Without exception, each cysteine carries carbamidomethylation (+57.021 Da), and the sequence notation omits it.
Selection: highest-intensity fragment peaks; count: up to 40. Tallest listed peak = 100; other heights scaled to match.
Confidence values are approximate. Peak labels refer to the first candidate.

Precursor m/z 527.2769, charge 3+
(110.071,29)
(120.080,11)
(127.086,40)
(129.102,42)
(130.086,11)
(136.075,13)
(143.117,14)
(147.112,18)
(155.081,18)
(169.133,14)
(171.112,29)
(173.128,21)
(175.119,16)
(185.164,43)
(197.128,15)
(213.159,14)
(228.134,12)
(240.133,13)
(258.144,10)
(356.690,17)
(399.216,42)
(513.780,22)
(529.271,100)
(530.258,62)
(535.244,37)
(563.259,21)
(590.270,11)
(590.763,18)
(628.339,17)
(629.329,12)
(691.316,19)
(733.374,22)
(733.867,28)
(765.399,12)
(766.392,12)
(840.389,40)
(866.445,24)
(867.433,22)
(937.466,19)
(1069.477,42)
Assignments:
- y1 +K, 147.112
- y6, 529.271
- y7 +V, 628.339
- y8 +H, 765.399
- y9 +T, 866.445
- y15 2+, 733.374
- b2 +IG, 171.112
- b3 +S, 258.144
- y1-H2O, 129.102
- y1-NH3, 130.086
- b3-H2O, 240.133
- a2, 143.117
- imm H, 110.071
Plausible peptides:
- IGSLDNITHVPGGGNK as its M+1 isotope - leaning
- IGSLDN(deam)ITHVPGGGNK - doubtful

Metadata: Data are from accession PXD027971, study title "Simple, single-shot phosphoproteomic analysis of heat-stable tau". Organisms in this study: Macaca mulatta and Rattus norvegicus. The sample: material: dorsolateral prefrontal cortex; time: 19.5 years of age; age group: aged, low tau phosphorylation; extract: heat-stable fraction, total lysate (unenriched). The proteins had been digested by trypsin. Data acquired on Q Exactive.